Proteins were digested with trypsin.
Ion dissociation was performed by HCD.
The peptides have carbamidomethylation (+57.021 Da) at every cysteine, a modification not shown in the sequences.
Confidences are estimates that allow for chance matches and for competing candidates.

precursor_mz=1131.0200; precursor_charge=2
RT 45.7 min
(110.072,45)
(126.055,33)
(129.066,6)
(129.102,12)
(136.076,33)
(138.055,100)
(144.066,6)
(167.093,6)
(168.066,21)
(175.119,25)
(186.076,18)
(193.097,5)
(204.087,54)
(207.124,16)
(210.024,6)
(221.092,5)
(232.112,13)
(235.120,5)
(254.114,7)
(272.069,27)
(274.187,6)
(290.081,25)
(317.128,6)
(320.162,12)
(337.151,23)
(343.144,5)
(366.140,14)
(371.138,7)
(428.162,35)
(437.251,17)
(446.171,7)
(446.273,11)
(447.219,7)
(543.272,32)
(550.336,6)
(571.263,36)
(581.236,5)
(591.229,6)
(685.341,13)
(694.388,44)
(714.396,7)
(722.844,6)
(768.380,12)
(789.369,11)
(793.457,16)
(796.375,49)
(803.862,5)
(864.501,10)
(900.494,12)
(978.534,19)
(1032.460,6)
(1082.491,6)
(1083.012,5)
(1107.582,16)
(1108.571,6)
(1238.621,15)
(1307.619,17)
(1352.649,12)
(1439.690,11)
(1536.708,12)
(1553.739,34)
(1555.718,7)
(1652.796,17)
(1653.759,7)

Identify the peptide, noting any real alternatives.
- ECVGYVNSNMENAVGSLYVR: 0.99

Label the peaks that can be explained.
136.076 immonium Y; 175.119 y(1); 272.069 b(2)-H2O; 274.187 y(2); 290.081 b(2); 317.128 CVG internal; 320.162 VGY internal; 371.138 b(3)-H2O; 428.162 b(4)-H2O; 437.251 y(3); 446.171 b(4); 550.336 y(4); 591.229 b(5)-H2O; 694.388 y(6); 793.457 y(7); 864.501 y(8); 978.534 y(9); 1107.582 y(10); 1238.621 y(11); 1352.649 y(12); 1439.690 y(13); 1536.708 y(14)-NH3; 1553.739 y(14); 1652.796 y(15)